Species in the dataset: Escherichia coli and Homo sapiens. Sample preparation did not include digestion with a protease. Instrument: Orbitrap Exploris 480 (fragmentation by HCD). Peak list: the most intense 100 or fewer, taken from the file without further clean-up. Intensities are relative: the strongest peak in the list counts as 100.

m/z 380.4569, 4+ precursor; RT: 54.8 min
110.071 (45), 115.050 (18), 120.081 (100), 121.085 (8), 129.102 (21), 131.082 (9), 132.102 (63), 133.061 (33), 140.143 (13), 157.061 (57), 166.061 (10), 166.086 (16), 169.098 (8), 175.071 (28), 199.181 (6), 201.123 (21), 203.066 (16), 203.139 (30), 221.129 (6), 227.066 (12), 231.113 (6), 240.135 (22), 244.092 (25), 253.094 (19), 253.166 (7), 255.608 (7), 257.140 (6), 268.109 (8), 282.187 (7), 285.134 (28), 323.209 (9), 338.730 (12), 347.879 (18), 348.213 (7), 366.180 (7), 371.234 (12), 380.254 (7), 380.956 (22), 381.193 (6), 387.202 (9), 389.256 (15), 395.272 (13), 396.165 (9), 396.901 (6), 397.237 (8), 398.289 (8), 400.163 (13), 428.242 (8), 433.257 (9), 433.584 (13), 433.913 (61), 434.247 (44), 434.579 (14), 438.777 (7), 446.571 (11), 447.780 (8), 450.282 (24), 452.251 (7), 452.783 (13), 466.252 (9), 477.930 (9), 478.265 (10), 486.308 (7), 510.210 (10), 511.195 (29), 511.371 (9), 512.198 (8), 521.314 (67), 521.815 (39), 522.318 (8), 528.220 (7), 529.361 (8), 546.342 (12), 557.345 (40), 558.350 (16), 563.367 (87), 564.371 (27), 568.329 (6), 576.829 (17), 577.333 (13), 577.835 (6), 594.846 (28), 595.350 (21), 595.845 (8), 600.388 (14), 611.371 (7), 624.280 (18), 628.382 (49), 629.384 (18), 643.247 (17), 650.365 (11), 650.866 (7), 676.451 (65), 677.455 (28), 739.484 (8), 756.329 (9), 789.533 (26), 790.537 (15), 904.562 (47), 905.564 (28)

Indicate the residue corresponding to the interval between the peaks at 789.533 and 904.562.
The gap comes to 115.029. The residue that fits is aspartate (D), residue mass 115.027.

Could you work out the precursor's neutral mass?
Computed: 1517.798 Da. Method: (m/z − 1.00728) × 4.

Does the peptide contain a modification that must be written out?
No, none.

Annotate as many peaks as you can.
y1 166.09, y3 450.28, y4 563.37, y4^2 282.19, y5 676.45, y5^2 338.73, y6 789.53, y6^2 395.27, y7 904.56, y7^2 452.78, y8^2 521.31, y8^3 347.88, y9^2 594.85, y9^3 396.90, y11^3 477.93, b2 203.07, y3-NH3 433.26, y4-NH3 546.34, y10-NH3^2 650.37, a2 175.07, int DQ 244.09, int HD 253.09, int FH-CO 257.14, int FH 285.13, int HDI 366.18, int IRK 398.29, int FHD 400.16, int LIRK 511.37, int DQFH 528.22, immonium H 110.07, immonium F 120.08, immonium F isotope 121.09, y8^3 isotope 348.21, y9^3 isotope 397.24, y11^3 isotope 478.27, y8^2 isotope 521.82, y8^2 2nd isotope 522.32, y4 isotope 564.37, y9^2 isotope 595.35, y10-NH3^2 isotope 650.87, y5 isotope 677.46, y6 isotope 790.54, y7 isotope 905.56

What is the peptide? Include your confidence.
SDQFHDILIRKF - near certain